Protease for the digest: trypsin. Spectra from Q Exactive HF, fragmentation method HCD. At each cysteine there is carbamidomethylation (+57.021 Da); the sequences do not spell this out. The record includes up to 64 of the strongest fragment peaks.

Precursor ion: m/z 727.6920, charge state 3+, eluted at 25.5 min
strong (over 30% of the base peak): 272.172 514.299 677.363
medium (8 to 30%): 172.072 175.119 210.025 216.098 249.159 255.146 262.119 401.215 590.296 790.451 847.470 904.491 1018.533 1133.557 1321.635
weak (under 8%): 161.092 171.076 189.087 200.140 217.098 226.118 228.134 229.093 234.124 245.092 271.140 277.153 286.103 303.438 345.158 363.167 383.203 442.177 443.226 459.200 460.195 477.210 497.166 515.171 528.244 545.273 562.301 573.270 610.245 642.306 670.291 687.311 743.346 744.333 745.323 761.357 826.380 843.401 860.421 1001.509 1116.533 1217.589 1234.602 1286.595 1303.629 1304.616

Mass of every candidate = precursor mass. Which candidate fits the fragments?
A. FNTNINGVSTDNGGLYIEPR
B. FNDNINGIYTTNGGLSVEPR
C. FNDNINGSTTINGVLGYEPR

Answer: A

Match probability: 99%
What each peak is: 161.092 = int ST-CO, 171.076 = int ST-H2O, 172.072 = int NG, 175.119 = y1, 189.087 = int ST, 200.140 = int NI-CO, 216.098 = int NT, 228.134 = int NI, 229.093 = int NGG, 234.124 = a2, 245.092 = b2-NH3, 249.159 = int LY-CO, 255.146 = y2-NH3, 262.119 = b2, 271.140 = int NGV, 272.172 = y2, 277.153 = int LY, 345.158 = b3-H2O, 363.167 = b3, 383.203 = y3-H2O, 401.215 = y3, 443.226 = int NTNI, 459.200 = b4-H2O, 477.210 = b4, 514.299 = y4, 562.301 = a5, 573.270 = b5-NH3, 590.296 = b5, 677.363 = y5, 687.311 = b6-NH3, 743.346 = b7-H2O, 744.333 = b7-NH3, 761.357 = b7, 790.451 = y6, 843.401 = b8-NH3, 847.470 = y7, 860.421 = b8, 904.491 = y8, 1001.509 = y9-NH3, 1018.533 = y9, 1116.533 = y10-NH3, 1133.557 = y10, 1217.589 = y11-NH3, 1234.602 = y11, 1303.629 = y12-H2O, 1304.616 = y12-NH3, 1321.635 = y12